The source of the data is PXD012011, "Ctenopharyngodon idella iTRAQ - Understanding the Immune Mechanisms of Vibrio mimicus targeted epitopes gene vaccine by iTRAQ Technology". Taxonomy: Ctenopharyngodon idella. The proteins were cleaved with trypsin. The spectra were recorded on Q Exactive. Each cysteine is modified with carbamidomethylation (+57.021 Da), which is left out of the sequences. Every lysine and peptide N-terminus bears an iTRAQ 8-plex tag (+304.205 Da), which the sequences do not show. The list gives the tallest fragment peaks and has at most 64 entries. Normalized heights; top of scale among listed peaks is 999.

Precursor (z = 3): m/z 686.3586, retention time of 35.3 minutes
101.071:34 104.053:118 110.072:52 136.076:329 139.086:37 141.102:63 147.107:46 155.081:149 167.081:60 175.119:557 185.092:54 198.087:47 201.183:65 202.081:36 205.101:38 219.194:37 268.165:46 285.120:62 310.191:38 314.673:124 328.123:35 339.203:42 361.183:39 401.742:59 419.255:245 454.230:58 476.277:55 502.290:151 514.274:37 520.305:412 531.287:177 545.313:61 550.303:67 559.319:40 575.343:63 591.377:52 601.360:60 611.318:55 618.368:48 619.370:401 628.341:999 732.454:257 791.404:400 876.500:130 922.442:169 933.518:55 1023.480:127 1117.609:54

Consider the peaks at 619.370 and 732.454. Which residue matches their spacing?
Gap 113.084: leucine or isoleucine (L/I), residue mass 113.084.

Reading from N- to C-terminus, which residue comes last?
Arginine, i.e. R.

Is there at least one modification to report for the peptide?
No reportable modification.

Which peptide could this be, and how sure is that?
1) NTVLSGGTTMYPGIADR: 99%

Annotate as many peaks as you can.
- 104.053: Imm-M
- 136.076: Imm-Y
- 155.081: int. PG
- 175.119: y1
- 202.081: int. SGG
- 268.165: int. PGI
- 314.673: y6(2+)
- 339.203: int. PGIA
- 361.183: y3
- 419.255: b1
- 454.230: int. PGIAD
- 502.290: b2-18
- 520.305: b2
- 531.287: y5
- 591.377: a3
- 601.360: b3-18
- 611.318: y6-17
- 619.370: b3
- 628.341: y6
- 732.454: b4
- 791.404: y7
- 876.500: b6
- 922.442: y8
- 933.518: b7
- 1023.480: y9
- 1117.609: b9-18

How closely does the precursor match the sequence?
Calc. m/z 686.3595, error -1.3 ppm.

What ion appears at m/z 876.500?
Assignment for m/z 876.500: b6, i.e. the first 6 residues (NTVLSG), charge 1+.